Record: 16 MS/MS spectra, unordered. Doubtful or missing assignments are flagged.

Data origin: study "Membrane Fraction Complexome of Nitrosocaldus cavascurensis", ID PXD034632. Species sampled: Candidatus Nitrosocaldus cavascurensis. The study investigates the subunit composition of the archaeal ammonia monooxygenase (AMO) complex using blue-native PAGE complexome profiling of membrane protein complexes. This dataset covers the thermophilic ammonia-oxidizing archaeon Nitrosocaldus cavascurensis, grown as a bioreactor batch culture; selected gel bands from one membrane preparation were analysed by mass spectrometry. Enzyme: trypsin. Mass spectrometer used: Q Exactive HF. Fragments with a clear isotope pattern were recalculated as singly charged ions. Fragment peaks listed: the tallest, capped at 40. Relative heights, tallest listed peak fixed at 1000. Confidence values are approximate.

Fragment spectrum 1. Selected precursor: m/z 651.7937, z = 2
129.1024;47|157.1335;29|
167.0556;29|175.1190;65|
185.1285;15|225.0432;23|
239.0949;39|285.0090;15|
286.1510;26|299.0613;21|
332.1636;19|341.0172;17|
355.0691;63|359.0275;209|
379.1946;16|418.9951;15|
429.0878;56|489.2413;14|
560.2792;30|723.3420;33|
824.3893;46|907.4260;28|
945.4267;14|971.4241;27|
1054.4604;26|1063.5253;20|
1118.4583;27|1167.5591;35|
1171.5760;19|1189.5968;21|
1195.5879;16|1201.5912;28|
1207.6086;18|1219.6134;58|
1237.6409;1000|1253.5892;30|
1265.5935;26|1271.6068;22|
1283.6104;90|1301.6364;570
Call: AIM[Oxidation]M[Oxidation]TYAQGER
Estimated confidence: 0.90
Monoisotopic mass: 1301.5744 Da
Bond coverage: 7 of 10
Annotated peaks: {"157.1335": "a2", "175.1190": "y1", "185.1285": "b2", "286.1510": "y2-H2O", "332.1636": "b3", "489.2413": "y4", "560.2792": "y5", "723.3420": "y6", "824.3893": "y7", "907.4260": "y8-CH4SO", "971.4241": "y8", "1054.4604": "y9-CH4SO", "1118.4583": "y9"}

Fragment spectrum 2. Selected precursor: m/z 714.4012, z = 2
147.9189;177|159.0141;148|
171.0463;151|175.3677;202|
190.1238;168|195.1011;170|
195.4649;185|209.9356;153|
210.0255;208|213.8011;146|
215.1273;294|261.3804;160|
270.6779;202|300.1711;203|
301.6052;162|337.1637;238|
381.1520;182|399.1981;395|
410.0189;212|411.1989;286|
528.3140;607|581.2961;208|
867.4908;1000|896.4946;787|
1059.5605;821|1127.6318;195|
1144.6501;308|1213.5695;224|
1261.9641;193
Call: ISIPDTVGIM[Oxidation]LPR
Estimated confidence: 0.60
Annotated peaks: {"896.4946": "b9"}

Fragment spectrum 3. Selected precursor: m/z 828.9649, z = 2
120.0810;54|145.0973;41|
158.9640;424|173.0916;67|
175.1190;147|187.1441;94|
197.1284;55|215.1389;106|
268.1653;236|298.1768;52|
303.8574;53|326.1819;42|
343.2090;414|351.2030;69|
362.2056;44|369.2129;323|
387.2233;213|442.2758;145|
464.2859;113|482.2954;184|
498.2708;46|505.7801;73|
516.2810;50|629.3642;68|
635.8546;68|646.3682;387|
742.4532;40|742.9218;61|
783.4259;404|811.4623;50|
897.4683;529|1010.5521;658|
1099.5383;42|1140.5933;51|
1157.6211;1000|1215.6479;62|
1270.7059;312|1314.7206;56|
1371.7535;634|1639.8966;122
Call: ATITLFLNHGFVPAR
Estimated confidence: 0.99
Monoisotopic mass: 1655.9148 Da
Bond coverage: 11 of 14
Annotated peaks: {"120.0810": "Imm-F", "145.0973": "a2", "173.0916": "b2", "175.1190": "y1", "187.1441": "internal TI-CO", "197.1284": "internal VP", "215.1389": "internal TI", "268.1653": "b3-H2O", "326.1819": "y3-NH3", "343.2090": "y3", "362.2056": "internal TLF", "369.2129": "b4-H2O", "387.2233": "b4", "442.2758": "y4", "482.2954": "b5-H2O", "505.7801": "y9^2", "629.3642": "b6-H2O", "635.8546": "y11^2", "646.3682": "y6", "742.4532": "b7-H2O", "742.9218": "y13^2", "783.4259": "y7", "897.4683": "y8", "1010.5521": "y9", "1140.5933": "y10-NH3", "1157.6211": "y10", "1215.6479": "b11", "1270.7059": "y11", "1314.7206": "b12", "1371.7535": "y12"}

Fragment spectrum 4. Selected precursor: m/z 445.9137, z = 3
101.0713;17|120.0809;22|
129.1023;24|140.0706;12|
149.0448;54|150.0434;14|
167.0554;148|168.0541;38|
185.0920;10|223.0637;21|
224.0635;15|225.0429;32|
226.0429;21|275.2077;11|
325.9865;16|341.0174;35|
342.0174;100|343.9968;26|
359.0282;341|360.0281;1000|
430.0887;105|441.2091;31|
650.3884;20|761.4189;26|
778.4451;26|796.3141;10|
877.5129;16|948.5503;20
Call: QTSAAVQDLFKK
Estimated confidence: 0.90
Monoisotopic mass: 1334.7194 Da
Bond coverage: 5 of 11
Annotated peaks: {"101.0713": "a1", "120.0809": "Imm-F", "129.1023": "y1-H2O", "275.2077": "y2", "441.2091": "b5-H2O", "650.3884": "y5", "761.4189": "y6-NH3", "778.4451": "y6", "877.5129": "y7", "948.5503": "y8"}

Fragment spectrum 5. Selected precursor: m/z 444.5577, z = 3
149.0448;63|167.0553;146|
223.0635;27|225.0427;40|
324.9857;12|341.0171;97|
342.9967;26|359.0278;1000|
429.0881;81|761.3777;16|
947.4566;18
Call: EAALWDEVKDR
Estimated confidence: 0.60
Annotated peaks: {"761.3777": "y6", "947.4566": "y7"}

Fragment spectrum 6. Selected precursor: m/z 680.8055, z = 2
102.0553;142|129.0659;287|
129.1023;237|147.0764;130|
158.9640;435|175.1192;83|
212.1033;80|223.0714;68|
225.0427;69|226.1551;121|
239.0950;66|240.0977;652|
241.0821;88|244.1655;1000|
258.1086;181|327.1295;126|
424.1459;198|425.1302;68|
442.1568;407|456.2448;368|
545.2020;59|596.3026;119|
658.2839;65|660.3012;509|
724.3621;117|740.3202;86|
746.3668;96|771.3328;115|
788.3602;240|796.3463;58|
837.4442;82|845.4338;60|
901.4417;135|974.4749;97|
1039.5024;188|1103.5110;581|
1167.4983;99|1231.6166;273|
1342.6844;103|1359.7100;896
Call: EQSDLQGM[Oxidation]PDPK
Estimated confidence: 0.99
Monoisotopic mass: 1359.5976 Da
Bond coverage: 6 of 11
Annotated peaks: {"102.0553": "a1", "129.1023": "y1-H2O", "226.1551": "y2-H2O", "240.0977": "b2-H2O", "241.0821": "b2-NH3", "244.1655": "y2", "258.1086": "b2", "327.1295": "b3-H2O", "442.1568": "b4-H2O", "456.2448": "y4", "596.3026": "y6-CH4SO", "660.3012": "y6", "724.3621": "y7-CH4SO", "740.3202": "b7-H2O", "771.3328": "y7-NH3", "788.3602": "y7", "837.4442": "y8-CH4SO", "901.4417": "y8", "1039.5024": "y10-CH4SO", "1103.5110": "y10"}

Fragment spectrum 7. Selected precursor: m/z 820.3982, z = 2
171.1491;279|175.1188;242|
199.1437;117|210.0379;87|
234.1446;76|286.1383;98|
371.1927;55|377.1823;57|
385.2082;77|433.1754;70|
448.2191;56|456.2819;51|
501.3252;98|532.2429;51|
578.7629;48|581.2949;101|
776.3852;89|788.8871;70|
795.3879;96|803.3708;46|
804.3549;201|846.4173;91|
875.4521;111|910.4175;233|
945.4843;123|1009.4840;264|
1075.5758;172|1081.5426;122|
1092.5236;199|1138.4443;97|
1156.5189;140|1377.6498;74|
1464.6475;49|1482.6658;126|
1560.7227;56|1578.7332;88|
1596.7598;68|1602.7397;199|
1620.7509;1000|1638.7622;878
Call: VVDGLM[Oxidation]VDDVSM[Oxidation]LSK
Estimated confidence: 0.99
Monoisotopic mass: 1638.7845 Da
Bond coverage: 8 of 14
Annotated peaks: {"171.1491": "a2", "199.1437": "b2", "234.1446": "y2", "286.1383": "internal DGL", "371.1927": "b4", "385.2082": "internal VDGL", "433.1754": "internal DGLM[Oxidation]", "578.7629": "y10^2", "581.2949": "y5", "795.3879": "y7", "846.4173": "y8-CH4SO", "910.4175": "y8", "945.4843": "y9-CH4SO", "1009.4840": "y9", "1092.5236": "y10-CH4SO", "1156.5189": "y10", "1377.6498": "y13-CH4SO"}

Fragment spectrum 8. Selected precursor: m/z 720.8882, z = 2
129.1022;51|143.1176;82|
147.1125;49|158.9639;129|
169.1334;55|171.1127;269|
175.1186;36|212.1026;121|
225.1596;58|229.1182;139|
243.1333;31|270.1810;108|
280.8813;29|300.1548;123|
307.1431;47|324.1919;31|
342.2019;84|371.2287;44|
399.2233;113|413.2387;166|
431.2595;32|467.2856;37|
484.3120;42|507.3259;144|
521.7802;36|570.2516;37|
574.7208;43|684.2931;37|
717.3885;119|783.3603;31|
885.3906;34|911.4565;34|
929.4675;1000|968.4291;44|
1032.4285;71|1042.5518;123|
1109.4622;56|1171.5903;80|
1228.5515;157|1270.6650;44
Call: VAVELPDGTQANVK
Estimated confidence: 0.99
Monoisotopic mass: 1439.7620 Da
Bond coverage: 7 of 13
Annotated peaks: {"129.1022": "y1-H2O", "143.1176": "a2", "147.1125": "y1", "171.1127": "b2", "229.1182": "internal VE", "243.1333": "internal EL", "270.1810": "b3", "300.1548": "internal AVE", "324.1919": "internal VEL-H2O", "342.2019": "internal VEL", "371.2287": "a4", "399.2233": "b4", "413.2387": "internal AVEL", "431.2595": "y4", "521.7802": "y10^2", "570.2516": "internal PDGTQA", "717.3885": "y7", "911.4565": "y9-H2O", "929.4675": "y9", "1042.5518": "y10", "1171.5903": "y11", "1270.6650": "y12"}

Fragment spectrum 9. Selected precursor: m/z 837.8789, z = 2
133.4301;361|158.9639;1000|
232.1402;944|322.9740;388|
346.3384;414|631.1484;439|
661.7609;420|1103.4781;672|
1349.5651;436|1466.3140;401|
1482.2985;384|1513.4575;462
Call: M[Oxidation]PVEVGIFEM[Oxidation]YDGR
Estimated confidence: 0.60
Annotated peaks: {"232.1402": "y2", "1103.4781": "y9"}

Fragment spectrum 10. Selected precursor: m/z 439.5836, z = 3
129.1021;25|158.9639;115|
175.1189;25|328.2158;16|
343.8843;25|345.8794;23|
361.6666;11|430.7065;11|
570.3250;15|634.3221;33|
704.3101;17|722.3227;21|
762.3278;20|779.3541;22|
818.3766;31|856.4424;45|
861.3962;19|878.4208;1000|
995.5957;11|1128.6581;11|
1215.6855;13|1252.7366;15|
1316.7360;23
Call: TSKRPIPSGVM[Oxidation]K
Estimated confidence: 0.90
Monoisotopic mass: 1315.7282 Da
Bond coverage: 4 of 11
Annotated peaks: {"129.1021": "y1-H2O", "570.3250": "b5", "634.3221": "y6", "1128.6581": "y10", "1215.6855": "y11", "1316.7360": "parent"}

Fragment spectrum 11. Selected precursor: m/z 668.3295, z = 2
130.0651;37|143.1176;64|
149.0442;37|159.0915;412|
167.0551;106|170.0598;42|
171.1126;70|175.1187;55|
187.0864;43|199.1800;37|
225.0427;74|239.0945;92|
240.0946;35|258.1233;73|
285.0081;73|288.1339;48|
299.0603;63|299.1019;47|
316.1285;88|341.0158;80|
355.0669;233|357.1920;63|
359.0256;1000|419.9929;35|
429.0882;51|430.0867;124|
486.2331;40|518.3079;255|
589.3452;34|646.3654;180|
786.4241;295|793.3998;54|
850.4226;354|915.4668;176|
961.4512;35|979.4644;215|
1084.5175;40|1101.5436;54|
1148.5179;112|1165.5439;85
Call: VAWEGM[Oxidation]GAPFVR
Estimated confidence: 0.99
Monoisotopic mass: 1334.6441 Da
Bond coverage: 8 of 11
Annotated peaks: {"143.1176": "a2", "159.0915": "Imm-W", "171.1126": "b2", "175.1187": "y1", "258.1233": "internal AW", "288.1339": "internal WE-CO", "316.1285": "internal WE", "357.1920": "b3", "486.2331": "b4", "518.3079": "y4", "589.3452": "y5", "646.3654": "y6", "786.4241": "y8-CH4SO", "793.3998": "y7", "850.4226": "y8", "915.4668": "y9-CH4SO", "961.4512": "y9-H2O", "979.4644": "y9", "1101.5436": "y10-CH4SO", "1148.5179": "y10-NH3", "1165.5439": "y10"}

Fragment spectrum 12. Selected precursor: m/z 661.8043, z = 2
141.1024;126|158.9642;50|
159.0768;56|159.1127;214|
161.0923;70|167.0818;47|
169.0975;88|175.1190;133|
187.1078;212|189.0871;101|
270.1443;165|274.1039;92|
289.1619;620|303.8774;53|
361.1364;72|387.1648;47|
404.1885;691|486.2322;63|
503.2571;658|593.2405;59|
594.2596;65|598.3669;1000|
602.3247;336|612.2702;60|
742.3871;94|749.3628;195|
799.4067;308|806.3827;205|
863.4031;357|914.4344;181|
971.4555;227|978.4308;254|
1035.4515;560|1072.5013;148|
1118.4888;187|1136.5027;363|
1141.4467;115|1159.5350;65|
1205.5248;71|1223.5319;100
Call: VSTGDGGM[Oxidation]VVDGGR
Estimated confidence: 0.99
Monoisotopic mass: 1321.5932 Da
Bond coverage: 12 of 13
Annotated peaks: {"159.0768": "internal TG", "159.1127": "a2", "161.0923": "internal ST-CO", "169.0975": "b2-H2O", "175.1190": "y1", "187.1078": "b2", "189.0871": "internal ST", "270.1443": "b3-H2O", "274.1039": "internal TGD", "289.1619": "y3", "361.1364": "internal STGD", "387.1648": "y4-NH3", "404.1885": "y4", "486.2322": "y5-NH3", "503.2571": "y5", "602.3247": "y6", "612.2702": "y13^2", "742.3871": "y8-CH4SO", "749.3628": "y7", "799.4067": "y9-CH4SO", "806.3827": "y8", "863.4031": "y9", "914.4344": "y10-CH4SO", "971.4555": "y11-CH4SO", "978.4308": "y10", "1035.4515": "y11", "1072.5013": "y12-CH4SO", "1118.4888": "y12-H2O", "1136.5027": "y12", "1159.5350": "y13-CH4SO", "1205.5248": "y13-H2O", "1223.5319": "y13"}

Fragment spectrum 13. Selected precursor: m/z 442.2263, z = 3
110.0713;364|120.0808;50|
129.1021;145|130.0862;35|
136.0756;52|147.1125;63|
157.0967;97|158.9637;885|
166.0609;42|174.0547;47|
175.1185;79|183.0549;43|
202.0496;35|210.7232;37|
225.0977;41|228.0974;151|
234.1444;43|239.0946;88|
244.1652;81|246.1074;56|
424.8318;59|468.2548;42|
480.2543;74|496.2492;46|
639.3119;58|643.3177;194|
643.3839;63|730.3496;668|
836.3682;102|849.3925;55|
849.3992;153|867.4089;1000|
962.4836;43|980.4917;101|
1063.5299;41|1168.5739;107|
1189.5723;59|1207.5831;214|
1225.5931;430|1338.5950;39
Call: VGSTIHSYTFGR
Estimated confidence: 0.99
Monoisotopic mass: 1323.6571 Da
Bond coverage: 8 of 11
Annotated peaks: {"110.0713": "Imm-H", "120.0808": "Imm-F", "129.1021": "a2", "136.0756": "Imm-Y", "157.0967": "b2", "175.1185": "y1", "225.0977": "internal HS", "228.0974": "internal GST-H2O", "246.1074": "internal GST", "480.2543": "y4", "643.3177": "y5", "730.3496": "y6", "849.3992": "y7-H2O", "867.4089": "y7", "962.4836": "y8-H2O", "980.4917": "y8", "1063.5299": "y9-H2O", "1168.5739": "y10", "1207.5831": "y11-H2O", "1225.5931": "y11"}

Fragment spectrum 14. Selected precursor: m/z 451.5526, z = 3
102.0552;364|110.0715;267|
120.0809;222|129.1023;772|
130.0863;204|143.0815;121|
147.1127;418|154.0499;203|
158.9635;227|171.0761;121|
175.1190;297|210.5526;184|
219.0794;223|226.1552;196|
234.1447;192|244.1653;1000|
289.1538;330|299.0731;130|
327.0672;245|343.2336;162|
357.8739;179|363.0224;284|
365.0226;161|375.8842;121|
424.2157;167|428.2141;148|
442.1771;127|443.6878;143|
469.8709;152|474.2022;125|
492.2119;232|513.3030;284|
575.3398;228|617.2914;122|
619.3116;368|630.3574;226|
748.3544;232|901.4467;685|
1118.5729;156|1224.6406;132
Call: SM[Oxidation]KELEEM[Oxidation]VPK
Estimated confidence: 0.99
Monoisotopic mass: 1351.6363 Da
Bond coverage: 7 of 10
Annotated peaks: {"102.0552": "Imm-E", "129.1023": "y1-H2O", "130.0863": "y1-NH3", "147.1127": "y1", "171.0761": "b2-CH4SO", "226.1552": "y2-H2O", "244.1653": "y2", "343.2336": "y3", "428.2141": "b4-CH4SO", "474.2022": "b4-H2O", "492.2119": "b4", "619.3116": "y5", "748.3544": "y6", "1118.5729": "y9"}

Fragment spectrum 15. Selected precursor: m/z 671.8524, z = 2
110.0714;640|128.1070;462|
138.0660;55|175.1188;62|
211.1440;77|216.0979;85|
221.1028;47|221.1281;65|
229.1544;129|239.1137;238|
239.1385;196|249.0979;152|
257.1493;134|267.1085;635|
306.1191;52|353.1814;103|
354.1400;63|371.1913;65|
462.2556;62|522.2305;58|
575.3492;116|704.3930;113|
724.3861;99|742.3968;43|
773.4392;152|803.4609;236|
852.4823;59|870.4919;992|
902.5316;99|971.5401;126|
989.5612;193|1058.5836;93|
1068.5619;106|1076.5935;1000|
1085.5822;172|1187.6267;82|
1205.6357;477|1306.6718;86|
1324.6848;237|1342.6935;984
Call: HESSVVESILSR
Estimated confidence: 0.99
Monoisotopic mass: 1341.6888 Da
Bond coverage: 8 of 11
Annotated peaks: {"110.0714": "Imm-H", "175.1188": "y1", "239.1137": "a2", "249.0979": "b2-H2O", "267.1085": "b2", "354.1400": "b3", "522.2305": "b5-H2O", "575.3492": "y5", "704.3930": "y6", "803.4609": "y7", "902.5316": "y8", "989.5612": "y9", "1058.5836": "y10-H2O", "1076.5935": "y10", "1187.6267": "y11-H2O", "1205.6357": "y11", "1342.6935": "parent"}

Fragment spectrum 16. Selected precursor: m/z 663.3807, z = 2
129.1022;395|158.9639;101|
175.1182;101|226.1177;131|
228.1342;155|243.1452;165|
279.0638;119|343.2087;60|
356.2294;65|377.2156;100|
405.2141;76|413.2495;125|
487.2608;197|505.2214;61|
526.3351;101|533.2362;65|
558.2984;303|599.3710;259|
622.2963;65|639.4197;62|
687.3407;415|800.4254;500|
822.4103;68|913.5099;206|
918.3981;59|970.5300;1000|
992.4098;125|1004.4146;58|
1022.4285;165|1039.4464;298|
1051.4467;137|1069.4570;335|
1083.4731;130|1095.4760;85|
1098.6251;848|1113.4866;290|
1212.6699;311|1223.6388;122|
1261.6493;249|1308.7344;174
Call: INKGLLEAGSPAR
Estimated confidence: 0.99
Monoisotopic mass: 1324.7463 Da
Bond coverage: 10 of 12
Annotated peaks: {"175.1182": "y1", "228.1342": "b2", "243.1452": "internal NK", "343.2087": "y3", "356.2294": "b3", "413.2495": "b4", "487.2608": "y5", "526.3351": "b5", "558.2984": "y6", "639.4197": "b6", "687.3407": "y7", "800.4254": "y8", "913.5099": "y9", "970.5300": "y10", "1098.6251": "y11", "1212.6699": "y12"}